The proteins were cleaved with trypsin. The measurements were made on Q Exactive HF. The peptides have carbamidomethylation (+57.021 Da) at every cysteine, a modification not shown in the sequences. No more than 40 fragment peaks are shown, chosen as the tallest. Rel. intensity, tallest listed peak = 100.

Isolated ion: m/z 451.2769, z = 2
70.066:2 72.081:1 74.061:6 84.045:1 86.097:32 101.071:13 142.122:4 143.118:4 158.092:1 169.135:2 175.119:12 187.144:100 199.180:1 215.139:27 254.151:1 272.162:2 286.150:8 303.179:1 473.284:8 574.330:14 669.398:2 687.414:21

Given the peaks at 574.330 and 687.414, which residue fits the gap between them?
The gap equals 113.084 and corresponds to leucine or isoleucine (L/I), which has a residue mass of 113.084.

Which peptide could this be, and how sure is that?
#1 TLLTGIQR - firm

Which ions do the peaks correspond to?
{"y1": 175.119, "y2": 303.179, "y4": 473.284, "y5": 574.330, "y6": 687.414, "b2": 215.139, "y1-NH3": 158.092, "y2-NH3": 286.150, "y6-H2O": 669.398, "a1": 74.061, "a2": 187.144, "internal LTG-H2O": 254.151, "internal LTG": 272.162, "Q-NH3 immonium": 84.045, "L/I immonium": 86.097, "Q immonium": 101.071}